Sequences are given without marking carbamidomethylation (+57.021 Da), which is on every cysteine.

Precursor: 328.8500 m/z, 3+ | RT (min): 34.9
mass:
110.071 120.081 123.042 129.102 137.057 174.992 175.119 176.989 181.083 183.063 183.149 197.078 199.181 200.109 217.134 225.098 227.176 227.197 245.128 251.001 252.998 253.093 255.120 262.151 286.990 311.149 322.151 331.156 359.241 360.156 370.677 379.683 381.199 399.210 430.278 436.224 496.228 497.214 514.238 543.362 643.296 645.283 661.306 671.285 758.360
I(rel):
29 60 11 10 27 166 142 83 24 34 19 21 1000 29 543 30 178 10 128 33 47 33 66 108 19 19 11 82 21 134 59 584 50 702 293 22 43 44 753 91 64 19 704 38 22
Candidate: ILPFDHSR (90%)
Chemical formula: C45H69N13O12; Monoisotopic mass: 983.5189 Da; Neutral mass: 983.528 Da; Residues whose order the peaks leave open: none
Fragment matches: 199.181 is a2, 514.238 is y4, 661.306 is y5, 399.210 is y3, 379.683 is y6++, 217.134 is internal PF-CO, 227.176 is b2, 175.119 is y1, 360.156 is internal PFD, 245.128 is internal PF, 262.151 is y2, 331.156 is y5++, 643.296 is y5-H2O, 120.081 is Imm-F, 370.677 is y6-H2O++, 381.199 is y3-H2O, 497.214 is y4-NH3, 496.228 is y4-H2O, 253.093 is internal DH, 225.098 is internal HS, 200.109 is y3++, 110.071 is Imm-H, 758.360 is y6, 436.224 is y7++, 322.151 is y5-H2O++

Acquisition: Material from Homo sapiens was analysed. Method used for fragmentation: HCD.